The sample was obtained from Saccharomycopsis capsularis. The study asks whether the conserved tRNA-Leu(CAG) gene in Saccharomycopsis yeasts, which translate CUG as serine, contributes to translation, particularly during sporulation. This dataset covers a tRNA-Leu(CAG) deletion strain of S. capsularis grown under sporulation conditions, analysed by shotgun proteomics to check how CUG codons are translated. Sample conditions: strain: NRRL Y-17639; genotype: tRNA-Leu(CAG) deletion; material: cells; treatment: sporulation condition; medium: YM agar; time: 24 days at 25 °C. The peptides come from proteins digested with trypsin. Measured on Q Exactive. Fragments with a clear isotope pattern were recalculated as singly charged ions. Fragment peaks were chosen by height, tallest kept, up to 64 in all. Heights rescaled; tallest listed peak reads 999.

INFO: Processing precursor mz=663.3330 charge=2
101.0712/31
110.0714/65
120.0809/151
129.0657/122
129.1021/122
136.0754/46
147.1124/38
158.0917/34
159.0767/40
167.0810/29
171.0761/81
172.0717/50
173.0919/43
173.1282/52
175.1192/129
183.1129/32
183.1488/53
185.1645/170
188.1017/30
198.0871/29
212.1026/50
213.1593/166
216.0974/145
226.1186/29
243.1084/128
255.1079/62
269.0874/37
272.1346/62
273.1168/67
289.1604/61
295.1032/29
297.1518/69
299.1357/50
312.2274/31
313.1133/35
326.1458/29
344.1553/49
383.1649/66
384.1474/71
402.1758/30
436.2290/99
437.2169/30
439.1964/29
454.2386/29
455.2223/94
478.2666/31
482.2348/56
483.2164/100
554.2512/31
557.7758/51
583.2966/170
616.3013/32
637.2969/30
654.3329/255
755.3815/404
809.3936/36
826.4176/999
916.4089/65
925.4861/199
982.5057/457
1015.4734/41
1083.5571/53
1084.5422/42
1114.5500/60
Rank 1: AGNTGVATAFFNR, probability 99%
Modifications: none
Matched intensity: 71%
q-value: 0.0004
Neutral mass: 1324.651 Da
Residues the ladder does not order: A1-G2
What each peak is: 826.4176: y7 | 982.5057: y9 | 755.3815: y6 | 654.3329: y5 | 925.4861: y8 | 583.2966: y4 | 120.0809: immonium F | 216.0974: internal NT | 175.1192: y1 | 243.1084: b3 | 129.0657: b2 | 483.2164: b6-NH3 | 436.2290: y3 | 384.1474: b5-NH3 | 273.1168: internal GNT | 383.1649: b5-H2O | 272.1346: y2-NH3 | 255.1079: internal GNT-H2O | 289.1604: y2 | 482.2348: b6-H2O | 1083.5571: y10 | 172.0717: internal GN | 344.1553: b4 | 173.0919: internal AT | 159.0767: internal TG | 809.3936: y7-NH3 | 158.0917: y1-NH3 | 101.0712: a2 | 554.2512: b7-NH3 | 188.1017: internal NT-CO | 198.0871: internal NT-H2O | 326.1458: b4-H2O | 454.2386: y8-H2O++